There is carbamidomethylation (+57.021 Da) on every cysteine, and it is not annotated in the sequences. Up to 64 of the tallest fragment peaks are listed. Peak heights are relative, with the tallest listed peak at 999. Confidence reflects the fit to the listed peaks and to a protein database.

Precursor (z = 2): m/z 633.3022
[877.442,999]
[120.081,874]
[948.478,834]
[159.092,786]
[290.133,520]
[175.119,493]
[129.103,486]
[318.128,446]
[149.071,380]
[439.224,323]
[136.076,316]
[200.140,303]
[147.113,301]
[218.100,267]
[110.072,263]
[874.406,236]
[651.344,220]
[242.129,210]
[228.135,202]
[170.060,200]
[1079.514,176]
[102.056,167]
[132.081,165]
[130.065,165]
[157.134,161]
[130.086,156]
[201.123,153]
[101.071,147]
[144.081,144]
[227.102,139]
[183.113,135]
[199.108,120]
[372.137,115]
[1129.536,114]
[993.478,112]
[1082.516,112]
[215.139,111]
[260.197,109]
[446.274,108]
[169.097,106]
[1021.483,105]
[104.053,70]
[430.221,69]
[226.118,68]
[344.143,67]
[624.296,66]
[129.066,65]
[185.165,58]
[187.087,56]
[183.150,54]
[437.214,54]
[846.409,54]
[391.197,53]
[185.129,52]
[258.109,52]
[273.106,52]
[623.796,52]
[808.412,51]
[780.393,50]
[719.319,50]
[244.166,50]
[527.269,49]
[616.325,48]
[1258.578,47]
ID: WMAPETIFDR
P(correct): 99%
Modifications: none | Monoisotopic mass: 1264.5910 Da | Precursor error: -0.9 ppm | Source protein: Vascular endothelial growth factor receptor 2 (KDR, P35968) | Taxon: Homo sapiens | Residues whose order the peaks leave open: T6-I7, F8-D9
Peak assignments: y1 at 175.119, y3 at 437.214, y5 at 651.344, y6 at 780.393, y7 at 877.442, y7²⁺ at 439.224, y8 at 948.478, y9 at 1079.514, b2 at 318.128, y7-H2O²⁺ at 430.221, a2 at 290.133, prec-H2O²⁺ at 624.296, internal AP at 169.097, internal PE-CO at 199.108, internal TI at 215.139, internal PE at 227.102, immonium E at 102.056, immonium M at 104.053, immonium F at 120.081, immonium W at 159.092

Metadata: The sample is from Homo sapiens. The digestion used trypsin. The peptide ions were fragmented by HCD.